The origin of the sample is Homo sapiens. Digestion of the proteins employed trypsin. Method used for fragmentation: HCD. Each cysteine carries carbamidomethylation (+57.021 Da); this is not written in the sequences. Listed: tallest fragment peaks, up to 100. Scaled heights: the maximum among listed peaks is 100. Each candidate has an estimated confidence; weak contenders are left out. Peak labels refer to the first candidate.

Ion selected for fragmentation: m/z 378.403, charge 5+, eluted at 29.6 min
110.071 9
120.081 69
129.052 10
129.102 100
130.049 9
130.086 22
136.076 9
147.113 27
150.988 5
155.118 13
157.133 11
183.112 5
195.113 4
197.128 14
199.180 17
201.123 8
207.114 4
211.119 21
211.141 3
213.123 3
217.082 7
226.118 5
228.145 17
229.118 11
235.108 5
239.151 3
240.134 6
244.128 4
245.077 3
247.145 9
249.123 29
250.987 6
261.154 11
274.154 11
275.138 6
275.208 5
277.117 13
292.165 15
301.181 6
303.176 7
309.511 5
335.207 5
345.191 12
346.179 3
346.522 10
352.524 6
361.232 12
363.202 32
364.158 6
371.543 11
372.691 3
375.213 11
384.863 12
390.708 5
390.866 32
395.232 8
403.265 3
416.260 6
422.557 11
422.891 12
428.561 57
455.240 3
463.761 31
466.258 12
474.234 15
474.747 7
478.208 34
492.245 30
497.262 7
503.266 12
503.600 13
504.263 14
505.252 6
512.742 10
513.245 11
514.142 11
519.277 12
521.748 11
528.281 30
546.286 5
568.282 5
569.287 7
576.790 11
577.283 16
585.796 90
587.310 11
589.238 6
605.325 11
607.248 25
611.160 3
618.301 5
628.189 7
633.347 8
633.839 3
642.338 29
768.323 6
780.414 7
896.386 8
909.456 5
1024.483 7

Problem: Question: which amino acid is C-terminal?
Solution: K, that is, lysine.

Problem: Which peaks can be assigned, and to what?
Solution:
* 147.11 = y1 +K
* 275.21 = y2 +K
* 403.27 = y3 +Q
* 395.23 = y6++ +RTE
* 463.76 = y7++ +H
* 309.51 = y7+++
* 528.28 = y8++ +E
* 352.52 = y8+++
* 585.80 = y9++ +D
* 390.87 = y9+++
* 642.34 = y10++ +L
* 428.56 = y10+++
* 466.26 = y11+++ +L
* 292.17 = b2 +KY
* 363.20 = b3 +A
* 492.25 = b4 +E
* 605.33 = b5 +L
* 129.10 = y1-H2O
* 130.09 = y1-NH3
* 519.28 = y8-H2O++
* 576.79 = y9-H2O++
* 577.28 = y9-NH3++
* 274.15 = b2-H2O
* 275.14 = b2-NH3
* 345.19 = b3-H2O
* 346.18 = b3-NH3
* 474.23 = b4-H2O
* 335.21 = a3
* 201.12 = internal LD-CO
* 207.11 = internal YA-CO
* 217.08 = internal DE-CO
* 229.12 = internal LD
* 235.11 = internal YA
* 245.08 = internal DE
* 110.07 = H immonium
* 136.08 = Y immonium

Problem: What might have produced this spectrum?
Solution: KYAELLDEHRTEQKK (0.99)

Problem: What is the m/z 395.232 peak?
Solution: The m/z 395.232 peak is y6++, meaning the last 6 residues (RTEQKK), charge 2+.

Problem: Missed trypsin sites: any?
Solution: 3, after K1, R10 and K14.

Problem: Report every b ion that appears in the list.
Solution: b2, b3, b4 and b5.